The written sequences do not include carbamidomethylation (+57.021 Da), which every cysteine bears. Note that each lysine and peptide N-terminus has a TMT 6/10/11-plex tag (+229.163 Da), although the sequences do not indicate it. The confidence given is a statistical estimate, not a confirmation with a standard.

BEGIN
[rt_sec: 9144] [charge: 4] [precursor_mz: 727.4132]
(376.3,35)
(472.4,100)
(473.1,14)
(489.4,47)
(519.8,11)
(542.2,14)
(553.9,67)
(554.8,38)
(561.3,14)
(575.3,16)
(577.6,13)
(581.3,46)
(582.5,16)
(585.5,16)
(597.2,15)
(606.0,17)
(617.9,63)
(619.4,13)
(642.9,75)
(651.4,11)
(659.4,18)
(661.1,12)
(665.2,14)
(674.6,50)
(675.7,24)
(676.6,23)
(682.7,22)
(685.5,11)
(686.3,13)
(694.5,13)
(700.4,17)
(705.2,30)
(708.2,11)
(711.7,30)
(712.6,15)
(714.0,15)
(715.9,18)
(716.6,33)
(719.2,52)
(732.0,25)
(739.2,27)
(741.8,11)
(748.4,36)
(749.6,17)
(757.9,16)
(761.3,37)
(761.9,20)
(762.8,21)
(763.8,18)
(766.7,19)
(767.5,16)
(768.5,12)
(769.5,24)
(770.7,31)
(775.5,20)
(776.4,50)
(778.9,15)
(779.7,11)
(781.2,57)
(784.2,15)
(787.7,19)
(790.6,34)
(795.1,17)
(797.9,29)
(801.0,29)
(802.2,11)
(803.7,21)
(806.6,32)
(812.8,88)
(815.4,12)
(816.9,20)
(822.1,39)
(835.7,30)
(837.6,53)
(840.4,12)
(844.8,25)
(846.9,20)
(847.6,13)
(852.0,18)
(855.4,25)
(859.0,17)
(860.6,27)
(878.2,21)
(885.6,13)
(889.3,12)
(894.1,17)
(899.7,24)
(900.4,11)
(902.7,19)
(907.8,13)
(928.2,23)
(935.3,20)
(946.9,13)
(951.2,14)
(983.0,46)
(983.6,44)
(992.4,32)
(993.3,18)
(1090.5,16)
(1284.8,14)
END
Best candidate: DHVFPVNDGFQALQGIIHSILK [99%]
Modified residues: only the fixed ones; Elemental formula: C129[13C]8H214N32[15N]2O35; Monoisotopic mass: 2905.6220 Da; Error: +0.6 ppm; Taxon: Homo sapiens; Order not shown by the fragments: D1-V3, P5-V6, I16-I20
Assignments:
y1	376.3
y2	489.4
b8++	577.6
b3	581.3
b3 isotope	582.5
y3-NH3 or y14+++	585.5
b9++	606.0
y11++	711.7
y12++	775.5
y19+++	776.4
b12++	778.9
b13++	835.7
b14++	899.7
b15++	928.2
y15++	935.3
y16++	992.4
y18++	1090.5

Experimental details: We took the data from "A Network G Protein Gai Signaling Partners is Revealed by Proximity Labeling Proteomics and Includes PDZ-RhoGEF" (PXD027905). Biological source: Homo sapiens. The sample was digested using trypsin. Fragmentation was carried out by CID, with Orbitrap Fusion as the instrument. Fragment tolerance: 0.5 m/z.